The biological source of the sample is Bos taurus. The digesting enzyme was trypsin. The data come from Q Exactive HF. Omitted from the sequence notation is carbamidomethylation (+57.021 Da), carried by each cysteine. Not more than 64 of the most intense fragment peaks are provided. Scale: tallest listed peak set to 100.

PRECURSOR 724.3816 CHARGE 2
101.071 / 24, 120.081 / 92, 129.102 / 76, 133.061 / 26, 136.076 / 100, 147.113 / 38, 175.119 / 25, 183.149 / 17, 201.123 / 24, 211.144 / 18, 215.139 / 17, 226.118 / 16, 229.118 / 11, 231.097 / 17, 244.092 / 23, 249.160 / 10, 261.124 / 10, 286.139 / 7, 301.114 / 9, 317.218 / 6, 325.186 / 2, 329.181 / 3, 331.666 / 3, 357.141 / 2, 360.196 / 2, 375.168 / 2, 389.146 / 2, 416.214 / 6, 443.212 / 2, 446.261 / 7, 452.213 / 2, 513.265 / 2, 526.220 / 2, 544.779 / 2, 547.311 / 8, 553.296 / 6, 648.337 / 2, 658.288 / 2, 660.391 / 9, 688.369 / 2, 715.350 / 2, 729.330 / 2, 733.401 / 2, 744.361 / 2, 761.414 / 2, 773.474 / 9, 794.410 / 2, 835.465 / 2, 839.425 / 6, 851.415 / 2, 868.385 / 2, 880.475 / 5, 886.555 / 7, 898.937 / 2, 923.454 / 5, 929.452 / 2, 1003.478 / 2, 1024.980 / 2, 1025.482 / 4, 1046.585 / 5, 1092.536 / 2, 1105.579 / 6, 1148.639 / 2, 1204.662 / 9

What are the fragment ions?
147.113 (y1 +K), 317.218 (y3 +VA), 446.261 (y4 +E), 547.311 (y5 +T), 660.391 (y6 +L), 773.474 (y7 +L), 886.555 (y8 +L), 1046.585 (y9 +C), 1204.662 (y11 +GT), 244.092 (b2 +DQ), 301.114 (b3 +G), 129.102 (y1-H2O), 201.123 (y2-NH3), 375.168 (int(TCL)), 101.071 (Q immonium)

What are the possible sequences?
  DQGTCLLLTEVAK	90%